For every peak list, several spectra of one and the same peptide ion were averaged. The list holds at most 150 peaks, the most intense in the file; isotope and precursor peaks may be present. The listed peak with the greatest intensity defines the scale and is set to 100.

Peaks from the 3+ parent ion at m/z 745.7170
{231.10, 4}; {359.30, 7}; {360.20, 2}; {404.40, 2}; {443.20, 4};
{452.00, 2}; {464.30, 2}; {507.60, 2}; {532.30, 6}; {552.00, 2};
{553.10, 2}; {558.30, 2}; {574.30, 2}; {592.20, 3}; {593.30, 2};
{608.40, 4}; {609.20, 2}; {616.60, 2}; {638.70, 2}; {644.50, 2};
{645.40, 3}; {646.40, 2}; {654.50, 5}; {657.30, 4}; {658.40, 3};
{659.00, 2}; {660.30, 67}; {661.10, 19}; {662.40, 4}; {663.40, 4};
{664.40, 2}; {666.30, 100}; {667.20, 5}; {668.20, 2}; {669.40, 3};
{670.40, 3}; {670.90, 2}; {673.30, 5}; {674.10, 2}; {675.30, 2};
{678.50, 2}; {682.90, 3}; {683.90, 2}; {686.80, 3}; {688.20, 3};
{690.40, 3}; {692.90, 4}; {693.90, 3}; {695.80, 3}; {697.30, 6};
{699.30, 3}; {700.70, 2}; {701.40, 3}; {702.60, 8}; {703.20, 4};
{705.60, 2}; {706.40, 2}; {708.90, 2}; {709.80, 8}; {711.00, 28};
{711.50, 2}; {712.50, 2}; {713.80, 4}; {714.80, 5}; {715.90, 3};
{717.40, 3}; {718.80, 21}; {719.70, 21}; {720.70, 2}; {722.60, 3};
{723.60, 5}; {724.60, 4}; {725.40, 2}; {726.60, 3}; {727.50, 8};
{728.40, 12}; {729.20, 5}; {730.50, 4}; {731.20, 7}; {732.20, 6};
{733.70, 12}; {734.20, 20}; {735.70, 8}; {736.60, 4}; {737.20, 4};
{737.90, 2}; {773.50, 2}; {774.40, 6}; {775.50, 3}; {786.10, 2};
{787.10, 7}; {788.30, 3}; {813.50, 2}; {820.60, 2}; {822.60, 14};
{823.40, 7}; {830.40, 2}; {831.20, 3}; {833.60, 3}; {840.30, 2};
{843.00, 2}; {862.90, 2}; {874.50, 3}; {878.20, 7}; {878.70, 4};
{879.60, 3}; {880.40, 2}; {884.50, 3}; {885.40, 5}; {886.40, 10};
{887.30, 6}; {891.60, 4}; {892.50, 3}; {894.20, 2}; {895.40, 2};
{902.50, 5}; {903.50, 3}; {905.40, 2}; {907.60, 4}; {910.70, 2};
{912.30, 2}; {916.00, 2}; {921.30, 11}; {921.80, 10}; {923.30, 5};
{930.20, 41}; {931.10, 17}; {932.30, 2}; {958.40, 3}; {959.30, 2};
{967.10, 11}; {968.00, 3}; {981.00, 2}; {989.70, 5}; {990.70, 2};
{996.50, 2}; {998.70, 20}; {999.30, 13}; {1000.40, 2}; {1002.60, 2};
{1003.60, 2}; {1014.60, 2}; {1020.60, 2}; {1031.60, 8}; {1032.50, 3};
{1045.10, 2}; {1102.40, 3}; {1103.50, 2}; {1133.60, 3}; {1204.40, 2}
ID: Q[-17.0265]KHSQAVEELAEQLEQTKR
Confidence in the match: 0.99
PTMs: cyclisation to pyroglutamate on Q1; Share of listed intensity explained: 36%; Stretches of unproven order: Q1-K2, A6-L10, A11-E12, L14-E15, K18-R19
Peak annotations: 404.40 is y3, 532.30 is y4, 592.20 is b5, 660.30 is y17-H2O³⁺, 666.30 is y17³⁺, 728.40 is y12-H2O²⁺, 774.40 is y6, 775.50 is y6 iso1, 822.60 is y14²⁺, 886.40 is y15²⁺, 902.50 is y7, 903.50 is y7 iso1, 921.30 is y16-H2O²⁺ or y16-NH3²⁺, 930.20 is y16²⁺, 967.10 is b17²⁺, 998.70 is y17²⁺, 1133.60 is b10

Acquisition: Species: Rattus norvegicus. The data were collected using CID fragmentation. Fragment tolerance: 0.5 m/z.